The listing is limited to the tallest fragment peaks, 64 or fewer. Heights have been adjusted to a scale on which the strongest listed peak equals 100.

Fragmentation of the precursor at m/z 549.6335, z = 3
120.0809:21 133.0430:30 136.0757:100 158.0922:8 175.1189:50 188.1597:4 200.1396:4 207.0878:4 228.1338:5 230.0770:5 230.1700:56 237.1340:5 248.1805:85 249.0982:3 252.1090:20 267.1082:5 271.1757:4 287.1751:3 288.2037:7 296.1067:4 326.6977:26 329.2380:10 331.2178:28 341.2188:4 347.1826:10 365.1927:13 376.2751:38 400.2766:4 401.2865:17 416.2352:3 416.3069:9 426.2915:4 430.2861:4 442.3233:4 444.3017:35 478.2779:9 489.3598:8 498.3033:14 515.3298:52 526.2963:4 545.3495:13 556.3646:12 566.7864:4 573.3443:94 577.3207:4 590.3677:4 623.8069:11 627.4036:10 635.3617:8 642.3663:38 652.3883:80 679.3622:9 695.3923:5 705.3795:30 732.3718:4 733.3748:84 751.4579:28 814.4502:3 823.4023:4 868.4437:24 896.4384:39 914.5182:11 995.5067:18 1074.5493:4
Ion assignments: 133.0430: imm C(cam), 136.0757: imm Y, 158.0922: y(1)-NH3, 175.1189: y(1), 200.1396: int. NL-CO, 228.1338: int. NL, 230.1700: intact tag, 237.1340: int. VH, 252.1090: int. HN, 271.1757: y(2)-NH3, 288.2037: y(2), 326.6977: y(5)^2, 331.2178: b(1), 341.2188: int. NLL, 365.1927: int. HNL, 401.2865: y(3), 416.3069: a(2), 426.2915: b(2)-H2O, 444.3017: b(2), 478.2779: int. HNLL, 498.3033: y(4)-NH3, 515.3298: y(4), 545.3495: a(3), 566.7864: b(7)^2, 573.3443: b(3), 623.8069: b(8)^2, 635.3617: y(5)-NH3, 652.3883: y(5), 705.3795: a(4), 733.3748: b(4), 751.4579: y(6), 868.4437: a(5), 896.4384: b(5), 914.5182: y(7), 995.5067: b(6), 1074.5493: y(8)
Best candidate: [TMT6plex]-TLEC[Carbamidomethyl]YVHNLLR
Probability: 50%
Could also be: [TMT6plex]-TIEC[Carbamidomethyl]YVHNLLR, probability 50%

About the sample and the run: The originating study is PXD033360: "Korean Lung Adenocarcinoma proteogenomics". This sample is of Homo sapiens origin. The sample: material: lung tissue; clinical group: never-smoker lung adenocarcinoma without EGFR or ALK alteration; extract: tryptic peptides, high-pH reversed-phase fraction, global proteome; fraction: 16. Digestion of the proteins employed trypsin. Mass spectrometer Q Exactive, fragmentation HCD.